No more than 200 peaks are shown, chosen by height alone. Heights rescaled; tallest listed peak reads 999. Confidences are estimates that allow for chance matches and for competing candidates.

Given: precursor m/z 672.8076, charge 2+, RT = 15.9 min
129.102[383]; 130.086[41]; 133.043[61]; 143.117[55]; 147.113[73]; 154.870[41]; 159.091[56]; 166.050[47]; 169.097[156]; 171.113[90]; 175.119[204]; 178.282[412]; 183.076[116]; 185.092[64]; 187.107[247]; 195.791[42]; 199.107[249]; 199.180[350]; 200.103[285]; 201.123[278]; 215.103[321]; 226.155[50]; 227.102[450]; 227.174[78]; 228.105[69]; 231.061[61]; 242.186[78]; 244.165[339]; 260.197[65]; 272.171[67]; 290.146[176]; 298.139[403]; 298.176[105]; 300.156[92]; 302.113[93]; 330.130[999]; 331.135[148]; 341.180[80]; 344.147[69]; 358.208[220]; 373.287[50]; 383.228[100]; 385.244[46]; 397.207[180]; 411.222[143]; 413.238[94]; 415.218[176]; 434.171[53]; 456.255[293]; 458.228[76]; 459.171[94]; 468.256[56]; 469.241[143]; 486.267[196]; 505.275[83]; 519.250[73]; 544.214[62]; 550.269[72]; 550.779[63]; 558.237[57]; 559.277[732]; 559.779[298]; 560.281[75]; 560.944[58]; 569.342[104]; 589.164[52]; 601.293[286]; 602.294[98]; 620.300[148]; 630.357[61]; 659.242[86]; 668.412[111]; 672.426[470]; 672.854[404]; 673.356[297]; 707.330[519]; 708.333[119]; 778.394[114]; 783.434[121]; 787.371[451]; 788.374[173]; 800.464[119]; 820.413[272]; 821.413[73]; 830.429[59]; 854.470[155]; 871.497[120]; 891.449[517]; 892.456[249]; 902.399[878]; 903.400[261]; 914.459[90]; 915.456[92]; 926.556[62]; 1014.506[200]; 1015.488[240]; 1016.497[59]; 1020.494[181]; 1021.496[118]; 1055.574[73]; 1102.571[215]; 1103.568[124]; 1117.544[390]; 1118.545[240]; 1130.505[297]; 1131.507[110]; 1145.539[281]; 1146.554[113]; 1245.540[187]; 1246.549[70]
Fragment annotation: y_1 +K at 147.113 | y_2 +P at 244.165 | y_3 +N at 358.208 | y_4 +Q at 486.267 | y_5 +D at 601.293 | y_6 +W at 787.371 | y_7 +D at 902.399 | y_8 +I at 1015.488 | y_9 +D at 1130.505 | y_10 +D at 1245.540 | b_2 +VD at 215.103 | b_3 +D at 330.130 | b_5 +ID at 558.237 | y_1-H2O at 129.102 | y_1-NH3 at 130.086 | y_2-H2O at 226.155 | y_3-NH3 at 341.180 | y_4-H2O at 468.256 | y_4-NH3 at 469.241 | a_2 at 187.107 | internal DDI at 344.147 | internal DDID at 459.171 | internal WDQN at 544.214 | imm(W) at 159.091 | b_3 isotope at 331.135 | y_5 isotope at 602.294 | y_6 isotope at 788.374 | y_7 isotope at 903.400 | y_8 isotope at 1016.497 | y_9 isotope at 1131.507 | y_10 isotope at 1246.549
Candidates, best first:
* VDDIDWDQNPK: high, 99%
Modifications: none
Molecular formula: C58H85N15O22
Monoisotopic mass: 1343.5994 Da
Precursor mass error: +1.0 ppm
Explained intensity: 34%
Backbone bonds with an ion: 10 of 10
Source protein: Piwi-like protein 1 (Piwil1, Q9JMB7)
Taxon: Mus musculus
Precursor neutral mass: 1343.601 Da
Residues the ladder does not order: none
Probable second peptide in the scan: AQMC(+57.02)ADVLPSPR (2+, m/z 672.83): y_1 at 175.119 | b_2 at 200.103 | y_2 at 272.171 | y_4 at 456.255 | y_5 at 569.342 | y_6 at 668.412 | y_7 at 783.434 | y_8 at 854.470 | y_9 at 1014.506 | y_10 at 1145.539

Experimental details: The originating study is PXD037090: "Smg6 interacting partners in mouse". Sample organism: Mus musculus. Conditions of this sample: material: chromatoid body from testis; genotype: Smg6 germ-cell conditional knockout (Ngn3-Cre); extract: DDX4 immunoprecipitation (chromatoid body isolation). The digestion used trypsin. Fragmentation was carried out by HCD, with LTQ Orbitrap Elite as the instrument.